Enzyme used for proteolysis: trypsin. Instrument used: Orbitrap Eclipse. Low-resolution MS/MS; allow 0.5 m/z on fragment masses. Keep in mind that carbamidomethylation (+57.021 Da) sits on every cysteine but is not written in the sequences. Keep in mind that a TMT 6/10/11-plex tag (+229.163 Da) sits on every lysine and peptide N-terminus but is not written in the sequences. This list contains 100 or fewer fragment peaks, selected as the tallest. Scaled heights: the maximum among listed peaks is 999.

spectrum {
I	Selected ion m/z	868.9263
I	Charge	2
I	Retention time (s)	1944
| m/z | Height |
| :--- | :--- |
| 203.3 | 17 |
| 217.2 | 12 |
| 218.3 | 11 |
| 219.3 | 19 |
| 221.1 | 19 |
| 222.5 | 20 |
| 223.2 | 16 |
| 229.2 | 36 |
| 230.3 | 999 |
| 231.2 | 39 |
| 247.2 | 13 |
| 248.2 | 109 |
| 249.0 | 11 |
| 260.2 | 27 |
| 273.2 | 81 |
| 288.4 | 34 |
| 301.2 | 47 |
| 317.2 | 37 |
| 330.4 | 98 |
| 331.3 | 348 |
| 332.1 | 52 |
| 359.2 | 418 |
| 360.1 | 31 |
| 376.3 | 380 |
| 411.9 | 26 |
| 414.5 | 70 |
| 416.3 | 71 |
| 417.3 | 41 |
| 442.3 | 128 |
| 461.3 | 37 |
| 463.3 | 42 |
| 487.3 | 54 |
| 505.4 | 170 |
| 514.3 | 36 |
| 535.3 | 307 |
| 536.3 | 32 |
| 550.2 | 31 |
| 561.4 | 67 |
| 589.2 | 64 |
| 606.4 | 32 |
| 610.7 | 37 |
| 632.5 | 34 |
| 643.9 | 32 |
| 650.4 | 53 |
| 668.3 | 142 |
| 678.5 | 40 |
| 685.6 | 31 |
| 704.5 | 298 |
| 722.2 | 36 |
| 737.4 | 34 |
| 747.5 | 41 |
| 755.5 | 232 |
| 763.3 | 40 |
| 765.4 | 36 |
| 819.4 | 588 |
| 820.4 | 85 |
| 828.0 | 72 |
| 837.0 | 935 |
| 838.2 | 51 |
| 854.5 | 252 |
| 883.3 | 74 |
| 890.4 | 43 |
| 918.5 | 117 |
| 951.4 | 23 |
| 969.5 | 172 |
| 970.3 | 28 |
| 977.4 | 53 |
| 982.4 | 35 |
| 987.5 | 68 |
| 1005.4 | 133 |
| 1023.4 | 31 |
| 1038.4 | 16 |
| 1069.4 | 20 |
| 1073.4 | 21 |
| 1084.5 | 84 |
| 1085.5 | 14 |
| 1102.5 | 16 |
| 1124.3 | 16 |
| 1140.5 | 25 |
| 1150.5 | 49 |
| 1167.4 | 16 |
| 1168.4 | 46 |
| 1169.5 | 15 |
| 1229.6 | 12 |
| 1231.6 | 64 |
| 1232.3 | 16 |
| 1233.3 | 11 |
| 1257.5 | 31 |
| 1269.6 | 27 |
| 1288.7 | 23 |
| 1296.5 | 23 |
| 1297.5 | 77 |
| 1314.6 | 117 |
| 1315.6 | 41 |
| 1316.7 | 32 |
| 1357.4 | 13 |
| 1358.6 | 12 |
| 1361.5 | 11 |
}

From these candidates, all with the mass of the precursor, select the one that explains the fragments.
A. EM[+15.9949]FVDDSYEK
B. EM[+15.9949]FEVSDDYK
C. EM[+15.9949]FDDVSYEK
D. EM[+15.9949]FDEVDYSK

Select C (EM[+15.9949]FDDVSYEK). Ion types: b and y; matched: 11 for A, 5 for B, 14 for C and 7 for D.

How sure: 99%
Assigned peaks:
| m/z | ion |
|---|---|
| 331.3 | a1+ |
| 359.2 | b1+ |
| 360.1 | b1+ iso1 |
| 376.3 | y1+ |
| 487.3 | y2-H2O+ |
| 505.4 | y2+ |
| 650.4 | y3-H2O+ |
| 668.3 | y3+ |
| 737.4 | y4-H2O+ |
| 755.5 | y4+ |
| 854.5 | y5+ |
| 883.3 | b5+ |
| 969.5 | y6+ |
| 970.3 | y6+ iso1 |
| 982.4 | b6+ |
| 1069.4 | b7+ |
| 1084.5 | y7+ |
| 1085.5 | y7+ iso1 |
| 1231.6 | y8+ |